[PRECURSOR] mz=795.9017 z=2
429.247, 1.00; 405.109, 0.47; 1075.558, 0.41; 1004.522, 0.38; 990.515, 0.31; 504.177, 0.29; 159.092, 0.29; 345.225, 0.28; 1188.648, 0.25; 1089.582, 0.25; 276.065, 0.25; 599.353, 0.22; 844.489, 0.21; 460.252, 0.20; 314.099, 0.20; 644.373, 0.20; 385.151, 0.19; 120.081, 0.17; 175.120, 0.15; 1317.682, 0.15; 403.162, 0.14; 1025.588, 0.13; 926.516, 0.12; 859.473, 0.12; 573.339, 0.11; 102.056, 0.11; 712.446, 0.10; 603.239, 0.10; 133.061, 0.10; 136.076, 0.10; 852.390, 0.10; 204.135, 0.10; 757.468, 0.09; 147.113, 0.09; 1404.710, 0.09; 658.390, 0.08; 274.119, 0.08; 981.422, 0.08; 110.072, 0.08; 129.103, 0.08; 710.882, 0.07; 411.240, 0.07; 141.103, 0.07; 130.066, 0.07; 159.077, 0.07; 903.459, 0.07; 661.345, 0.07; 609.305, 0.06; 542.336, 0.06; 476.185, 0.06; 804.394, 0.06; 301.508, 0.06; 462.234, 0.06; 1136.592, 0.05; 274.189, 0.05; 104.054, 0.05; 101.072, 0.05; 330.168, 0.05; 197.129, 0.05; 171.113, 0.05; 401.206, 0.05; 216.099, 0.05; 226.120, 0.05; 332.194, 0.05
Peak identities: y(1) = 175.12; y(2) = 274.19; y(3) = 345.23; y(4) = 460.25; y(5) = 573.34; y(6) = 644.37; y(8) = 844.49; y(9) = 1004.52; y(10) = 1075.56; y(11) = 1188.65; y(12) = 1317.68; y(13) = 1404.71; b(2) = 274.12; b(3) = 403.16; b(3)-H2O = 385.15; internal-SEL = 330.17; internal-SELA = 401.21; immonium E = 102.06; immonium W = 159.09
Peptide candidates:
  WSELAC[Carbamidomethyl]SIALDAVR, probability 99%
Modifications: carbamidomethylation on C6; Monoisotopic mass: 1589.7872 Da; Matched intensity: 37%; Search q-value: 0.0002; From protein: T-complex protein 1 subunit gamma (CCT3, A0A8V1ACX6); Location: 168-181; Organism: Gallus gallus; Residues whose order the peaks leave open: S7-I8

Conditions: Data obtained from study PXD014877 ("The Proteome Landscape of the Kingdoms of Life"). The sample: organism: Gallus gallus; fraction: high-pH fraction 7. Enzyme: trypsin. Instrument: Q Exactive (fragmentation by HCD).